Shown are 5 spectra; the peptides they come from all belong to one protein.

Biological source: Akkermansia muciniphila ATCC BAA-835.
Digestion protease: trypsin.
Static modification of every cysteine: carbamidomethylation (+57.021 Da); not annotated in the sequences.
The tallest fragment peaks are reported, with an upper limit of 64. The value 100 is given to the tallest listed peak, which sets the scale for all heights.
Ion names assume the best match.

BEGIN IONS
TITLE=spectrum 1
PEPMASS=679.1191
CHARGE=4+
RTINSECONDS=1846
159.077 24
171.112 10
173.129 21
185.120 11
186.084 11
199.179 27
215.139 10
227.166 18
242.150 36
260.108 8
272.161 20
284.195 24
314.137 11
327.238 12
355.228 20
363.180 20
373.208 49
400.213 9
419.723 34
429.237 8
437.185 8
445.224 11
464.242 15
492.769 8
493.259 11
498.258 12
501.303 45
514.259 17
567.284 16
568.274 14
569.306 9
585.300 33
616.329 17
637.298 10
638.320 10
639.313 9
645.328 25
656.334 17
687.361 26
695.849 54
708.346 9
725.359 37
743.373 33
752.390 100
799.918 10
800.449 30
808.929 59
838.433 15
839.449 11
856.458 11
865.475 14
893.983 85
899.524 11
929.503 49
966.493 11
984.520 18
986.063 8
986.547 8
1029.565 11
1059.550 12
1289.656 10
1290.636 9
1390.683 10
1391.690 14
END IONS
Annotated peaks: 373.208 [y3 +PEK] | 501.303 [y4 +K] | 616.329 [y5 +D] | 687.361 [y6 +A] | 800.449 [y7 +I] | 899.524 [y8 +V] | 1059.550 [y9 +C] | 1289.656 [y11 +TE] | 645.328 [y11^2] | 1390.683 [y12 +T] | 695.849 [y12^2] | 464.242 [y12^3] | 752.390 [y13^2 +L] | 808.929 [y14^2 +L] | 865.475 [y15^2 +L] | 893.983 [y16^2 +G] | 929.503 [y17^2 +A] | 986.063 [y18^2 +I] | 1029.565 [y19^2 +S] | 159.077 [b2 +SA] | 272.161 [b3 +L] | 400.213 [b4 +Q] | 514.259 [b5 +N] | 585.300 [b6 +A] | 656.334 [b7 +A] | 743.373 [b8 +S] | 856.458 [b9 +I] | 984.520 [b11 +AG] | 242.150 [y4-18^2] | 799.918 [y14-18^2] | 567.284 [b6-18] | 568.274 [b6-17] | 638.320 [b7-18] | 639.313 [b7-17] | 725.359 [b8-18] | 838.433 [b9-18] | 966.493 [b11-18] | 171.112 [internal GL] | 215.139 [internal LT] | 260.108 [internal CV] | 284.195 [internal GLL] | 1391.690 [y12+i]
Sequence: SALQNAASIAGLLLTTECVIADKPEK - 99%

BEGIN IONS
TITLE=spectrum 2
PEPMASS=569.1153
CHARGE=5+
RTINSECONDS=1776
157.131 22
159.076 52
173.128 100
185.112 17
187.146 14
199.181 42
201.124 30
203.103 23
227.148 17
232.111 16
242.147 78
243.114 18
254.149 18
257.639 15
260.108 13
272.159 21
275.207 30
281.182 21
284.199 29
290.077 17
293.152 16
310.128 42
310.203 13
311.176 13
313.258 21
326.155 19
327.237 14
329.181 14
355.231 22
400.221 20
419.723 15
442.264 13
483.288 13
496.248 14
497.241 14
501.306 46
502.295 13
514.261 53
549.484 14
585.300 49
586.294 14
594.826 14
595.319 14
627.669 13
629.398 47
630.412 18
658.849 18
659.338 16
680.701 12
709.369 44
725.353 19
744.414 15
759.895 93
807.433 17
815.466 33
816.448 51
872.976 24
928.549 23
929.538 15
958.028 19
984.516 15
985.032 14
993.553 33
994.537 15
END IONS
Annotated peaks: 275.207 [y2 +KK] | 501.306 [y4 +PE] | 629.398 [y5 +K] | 744.414 [y6 +D] | 815.466 [y7 +A] | 928.549 [y8 +I] | 658.849 [y11^2 +ECV] | 709.369 [y12^2 +T] | 759.895 [y13^2 +T] | 816.448 [y14^2 +L] | 872.976 [y15^2 +L] | 929.538 [y16^2 +L] | 958.028 [y17^2 +G] | 993.553 [y18^2 +A] | 159.076 [b2 +SA] | 272.159 [b3 +L] | 400.221 [b4 +Q] | 514.261 [b5 +N] | 585.300 [b6 +A] | 984.516 [b11] | 483.288 [y4-18] | 242.147 [y4-18^2] | 807.433 [y14-18^2] | 985.032 [y18-17^2] | 254.149 [b3-18] | 496.248 [b5-18] | 497.241 [b5-17] | 725.353 [b8-18] | 173.128 [internal SI-28] | 201.124 [internal SI] | 203.103 [internal TT] | 232.111 [internal CV-28] | 260.108 [internal CV] | 284.199 [internal GLL] | 329.181 [internal SIAG] | 355.231 [internal IAGL]
Sequence: SALQNAASIAGLLLTTECVIADKPEKK - 99%

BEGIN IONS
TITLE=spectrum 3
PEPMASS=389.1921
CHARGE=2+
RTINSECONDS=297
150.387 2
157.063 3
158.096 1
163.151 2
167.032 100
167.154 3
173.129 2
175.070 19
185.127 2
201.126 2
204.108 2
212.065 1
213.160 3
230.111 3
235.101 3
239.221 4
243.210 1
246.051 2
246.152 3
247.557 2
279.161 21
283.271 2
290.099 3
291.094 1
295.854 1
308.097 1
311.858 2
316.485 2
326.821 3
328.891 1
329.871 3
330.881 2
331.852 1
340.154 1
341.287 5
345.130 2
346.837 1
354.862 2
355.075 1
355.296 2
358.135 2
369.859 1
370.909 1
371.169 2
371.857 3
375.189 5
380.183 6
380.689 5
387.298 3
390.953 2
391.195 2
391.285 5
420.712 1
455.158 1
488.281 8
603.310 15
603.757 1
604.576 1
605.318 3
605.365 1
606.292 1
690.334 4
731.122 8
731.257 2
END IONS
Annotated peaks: 246.152 [y2 +AR] | 488.281 [y4 +IE] | 603.310 [y5 +D] | 690.334 [y6 +S] | 175.070 [b2 +SS] | 290.099 [b3 +D] | 157.063 [b2-18] | 380.183 [precursor-18^2]
Sequence: SSDIEAR - 85%; else anything else - 15%

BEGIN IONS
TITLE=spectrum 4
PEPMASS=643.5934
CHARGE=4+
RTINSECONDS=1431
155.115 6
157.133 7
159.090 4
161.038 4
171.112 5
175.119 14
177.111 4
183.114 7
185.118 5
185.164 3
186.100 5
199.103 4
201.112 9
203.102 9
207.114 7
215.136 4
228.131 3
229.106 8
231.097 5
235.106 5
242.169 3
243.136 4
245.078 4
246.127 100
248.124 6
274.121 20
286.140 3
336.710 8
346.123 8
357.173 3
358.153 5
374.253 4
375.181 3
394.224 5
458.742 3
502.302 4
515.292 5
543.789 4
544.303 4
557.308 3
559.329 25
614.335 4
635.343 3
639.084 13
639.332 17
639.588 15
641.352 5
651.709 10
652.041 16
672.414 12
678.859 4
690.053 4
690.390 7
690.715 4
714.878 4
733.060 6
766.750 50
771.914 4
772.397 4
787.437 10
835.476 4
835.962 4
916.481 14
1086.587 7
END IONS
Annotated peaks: 175.119 [y1 +R] | 374.253 [y3 +AK] | 502.302 [y4 +Q] | 559.329 [y5 +G] | 672.414 [y6 +L] | 336.710 [y6^2] | 787.437 [y7 +D] | 394.224 [y7^2] | 916.481 [y8 +E] | 458.742 [y8^2] | 515.292 [y9^2 +I] | 1086.587 [y10 +G] | 543.789 [y10^2] | 714.878 [y13^2 +ENV] | 835.476 [y15^2 +KL] | 557.308 [y15^3] | 651.709 [y18^3 +LGI] | 690.053 [y19^3 +D] | 733.060 [y20^3 +E] | 766.750 [y21^3 +T] | 274.121 [b2 +CI] | 641.352 [y12-18^2] | 246.127 [a2] | 639.084 [precursor-18^4] | 639.332 [precursor-17^4] | 171.112 [internal LG] | 203.102 [internal TE-28] | 215.136 [internal IT] | 231.097 [internal TE] | 245.078 [internal ED] | 286.140 [internal DLG] | 346.123 [internal TED] | 357.173 [internal LEN] | 639.588 [precursor-17^4+i] | 652.041 [y18^3+i] | 690.390 [y19^3+i]
Sequence: CITEDLGIKLENVGIEDLGQAKR - 99%

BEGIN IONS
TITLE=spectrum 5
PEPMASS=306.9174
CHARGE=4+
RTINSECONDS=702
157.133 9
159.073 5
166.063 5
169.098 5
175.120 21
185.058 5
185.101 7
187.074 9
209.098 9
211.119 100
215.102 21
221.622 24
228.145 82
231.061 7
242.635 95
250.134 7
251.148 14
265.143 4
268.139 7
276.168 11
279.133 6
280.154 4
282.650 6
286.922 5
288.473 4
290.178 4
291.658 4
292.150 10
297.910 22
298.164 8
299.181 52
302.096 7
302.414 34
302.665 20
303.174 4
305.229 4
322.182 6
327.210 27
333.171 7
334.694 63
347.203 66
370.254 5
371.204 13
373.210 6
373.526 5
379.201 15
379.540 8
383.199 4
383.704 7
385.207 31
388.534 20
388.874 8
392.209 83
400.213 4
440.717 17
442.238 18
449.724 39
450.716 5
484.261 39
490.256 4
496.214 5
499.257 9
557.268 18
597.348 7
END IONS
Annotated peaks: 175.120 [y1 +R] | 276.168 [y2 +T] | 347.203 [y3 +A] | 484.261 [y4 +H] | 242.635 [y4^2] | 597.348 [y5 +L] | 299.181 [y5^2] | 334.694 [y6^2 +A] | 392.209 [y7^2 +D] | 449.724 [y8^2 +D] | 499.257 [y9^2 +V] | 333.171 [y9^3] | 250.134 [y9^4] | 385.207 [y10^3 +R] | 228.145 [b2 +AR] | 327.210 [b3 +V] | 442.238 [b4 +D] | 221.622 [b4^2] | 557.268 [b5 +D] | 279.133 [b5^2] | 371.204 [b7^2 +AL] | 383.199 [y7-18^2] | 440.717 [y8-18^2] | 490.256 [y9-18^2] | 211.119 [b2-17] | 302.414 [precursor-18^4] | 302.665 [precursor-17^4] | 215.102 [internal VD] | 231.061 [internal DD] | 302.096 [internal DDA]
Sequence: ARVDDALHATR - 99%

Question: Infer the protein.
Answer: Chaperonin GroEL (groEL, B2UKV8).

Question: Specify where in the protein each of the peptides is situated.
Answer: CITEDLGIKLENVGIEDLGQAKR (299-321), SSDIEAR (338-344), ARVDDALHATR (393-403), SALQNAASIAGLLLTTECVIADKPEK (501-526), SALQNAASIAGLLLTTECVIADKPEKK (501-527).

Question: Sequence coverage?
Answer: They cover 12% of the protein, 68 of its 550 residues.